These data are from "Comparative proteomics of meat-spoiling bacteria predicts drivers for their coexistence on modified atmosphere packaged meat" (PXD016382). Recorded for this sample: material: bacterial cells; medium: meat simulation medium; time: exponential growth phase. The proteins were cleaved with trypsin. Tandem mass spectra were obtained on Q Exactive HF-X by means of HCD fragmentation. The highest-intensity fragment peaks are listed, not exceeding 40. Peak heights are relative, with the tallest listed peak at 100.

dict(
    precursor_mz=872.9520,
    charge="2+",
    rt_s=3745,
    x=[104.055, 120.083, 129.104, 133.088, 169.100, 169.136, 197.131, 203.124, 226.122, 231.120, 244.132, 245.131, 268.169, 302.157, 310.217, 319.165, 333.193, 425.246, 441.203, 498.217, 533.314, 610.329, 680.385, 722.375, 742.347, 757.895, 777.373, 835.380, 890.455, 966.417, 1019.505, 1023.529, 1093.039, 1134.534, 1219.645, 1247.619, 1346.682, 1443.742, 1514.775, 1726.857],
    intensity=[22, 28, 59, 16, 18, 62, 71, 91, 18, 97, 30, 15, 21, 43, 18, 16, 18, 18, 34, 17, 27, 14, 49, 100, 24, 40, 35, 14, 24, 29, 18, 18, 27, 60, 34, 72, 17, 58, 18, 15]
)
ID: MVAPVLDEISEELGDK (confidence 0.99)
PTMs: none
Molecular formula: C75H125N17O28S
Explained intensity: 72%
Bonds covered: 9 of 15
Source protein: Thioredoxin (trxA, A0A1D2K295)
Protein's organism: Brochothrix thermosphacta
Matched peaks: {"104.055": "immonium M", "129.104": "y1-H2O", "169.100": "internal AP", "169.136": "internal PV-CO", "197.131": "internal PV", "203.124": "a2", "231.120": "b2", "244.132": "y2-H2O", "268.169": "internal VAP", "302.157": "b3", "310.217": "internal PVL", "319.165": "y3", "425.246": "internal PVLD", "722.375": "y13++", "757.895": "y14++", "777.373": "y7", "890.455": "y8", "1019.505": "y9", "1134.534": "y10", "1247.619": "y11", "1346.682": "y12", "1443.742": "y13", "1514.775": "y14"}